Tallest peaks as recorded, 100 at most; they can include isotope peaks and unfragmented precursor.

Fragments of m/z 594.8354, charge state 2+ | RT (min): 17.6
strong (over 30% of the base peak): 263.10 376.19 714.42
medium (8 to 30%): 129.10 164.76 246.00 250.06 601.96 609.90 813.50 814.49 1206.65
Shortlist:
1. DFLVPSRVQK 90%
Modified residues: none
Calculated mass: 1187.6663 Da
Precursor error: -8.4 ppm
Intensity explained: 70%
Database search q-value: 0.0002
From protein: Aspartate--tRNA ligase (aspS, A0A4P9CEJ2)
Order not fixed by the main ion series: D1-F2, P5-K10
Annotated peaks:
714.42 → y6
376.19 → b3
263.10 → b2
813.50 → y7
129.10 → y1-H2O

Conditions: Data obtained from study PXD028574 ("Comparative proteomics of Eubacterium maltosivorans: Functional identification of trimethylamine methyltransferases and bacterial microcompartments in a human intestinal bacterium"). The specimen is from Eubacterium maltosivorans. The proteins had been digested by trypsin. Instrument: Orbitrap Exploris 480, HCD.